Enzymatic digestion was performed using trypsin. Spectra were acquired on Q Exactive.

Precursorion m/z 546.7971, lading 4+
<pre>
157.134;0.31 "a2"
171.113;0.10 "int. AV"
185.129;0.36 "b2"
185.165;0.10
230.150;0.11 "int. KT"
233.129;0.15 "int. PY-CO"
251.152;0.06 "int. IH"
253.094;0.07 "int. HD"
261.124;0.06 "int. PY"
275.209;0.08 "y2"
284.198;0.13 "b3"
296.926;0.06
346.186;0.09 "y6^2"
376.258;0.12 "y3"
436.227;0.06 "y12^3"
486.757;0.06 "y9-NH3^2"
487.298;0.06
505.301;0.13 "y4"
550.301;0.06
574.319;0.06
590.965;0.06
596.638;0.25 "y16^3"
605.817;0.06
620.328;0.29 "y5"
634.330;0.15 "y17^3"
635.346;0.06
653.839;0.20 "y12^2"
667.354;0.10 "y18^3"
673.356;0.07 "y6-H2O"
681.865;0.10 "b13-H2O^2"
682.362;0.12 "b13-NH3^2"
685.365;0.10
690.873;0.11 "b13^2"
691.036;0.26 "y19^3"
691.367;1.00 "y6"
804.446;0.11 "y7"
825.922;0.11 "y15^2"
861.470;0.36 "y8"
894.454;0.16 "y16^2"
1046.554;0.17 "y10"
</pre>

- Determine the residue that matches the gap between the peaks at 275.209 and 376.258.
  A residue mass of 101.048, that of threonine (T), matches the observed gap of 101.049.

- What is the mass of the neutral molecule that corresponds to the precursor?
  2183.159 Da; that is (m/z − 1.00728) times 4.

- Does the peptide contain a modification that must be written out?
  The answer is no.

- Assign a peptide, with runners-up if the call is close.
  IAVIHDKTPYGQGLADETKK
Match confidence: 0.95
Competing matches: VAIIHDKTPYGQGLADETKK (prob. 0.05)
More than one peptide fits the precursor and some of the fragments.

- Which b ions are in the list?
  b2, b3 and b13.

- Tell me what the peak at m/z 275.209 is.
  The ion observed at m/z 275.209 is y2. It represents the last 2 residues (KK), charge 1+.